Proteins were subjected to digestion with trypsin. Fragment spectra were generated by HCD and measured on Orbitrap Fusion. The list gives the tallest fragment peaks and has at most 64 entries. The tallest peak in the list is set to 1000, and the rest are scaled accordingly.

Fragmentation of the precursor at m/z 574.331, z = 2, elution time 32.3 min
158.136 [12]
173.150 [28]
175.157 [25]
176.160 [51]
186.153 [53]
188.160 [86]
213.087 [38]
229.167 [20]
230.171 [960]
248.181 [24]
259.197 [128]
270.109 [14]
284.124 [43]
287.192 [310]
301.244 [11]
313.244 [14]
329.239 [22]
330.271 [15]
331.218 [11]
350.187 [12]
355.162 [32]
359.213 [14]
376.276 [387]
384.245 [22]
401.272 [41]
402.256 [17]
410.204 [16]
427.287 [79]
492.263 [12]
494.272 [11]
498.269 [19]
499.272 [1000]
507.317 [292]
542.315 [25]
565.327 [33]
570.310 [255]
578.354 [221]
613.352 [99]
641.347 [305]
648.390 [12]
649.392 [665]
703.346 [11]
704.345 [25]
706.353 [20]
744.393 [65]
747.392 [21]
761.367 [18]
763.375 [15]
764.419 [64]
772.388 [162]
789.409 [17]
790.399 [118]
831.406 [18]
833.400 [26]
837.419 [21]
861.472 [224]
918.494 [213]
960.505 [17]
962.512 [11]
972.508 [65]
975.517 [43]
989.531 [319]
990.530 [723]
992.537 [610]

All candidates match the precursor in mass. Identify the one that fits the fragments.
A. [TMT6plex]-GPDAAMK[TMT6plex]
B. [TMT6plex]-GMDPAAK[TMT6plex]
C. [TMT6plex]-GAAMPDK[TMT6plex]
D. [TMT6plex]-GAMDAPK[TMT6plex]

[TMT6plex]-GPDAAMK[TMT6plex], choice A. How many b and y ions does each candidate match? 12 for A, 4 for B, 4 for C and 4 for D.

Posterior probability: 0.99
Labelled peaks: 376.276: y1 | 507.317: y2 | 578.354: y3 | 649.392: y4 | 764.419: y5 | 861.472: y6 | 287.192: b1 | 384.245: b2 | 499.272: b3 | 570.310: b4 | 641.347: b5 | 772.388: b6 | 747.392: y5-17 | 259.197: a1 | 542.315: a4 | 613.352: a5 | 744.393: a6 | 565.327: p-18^2+ | 213.087: internal PD | 284.124: internal PDA | 355.162: internal PDAA | 230.171: tag ion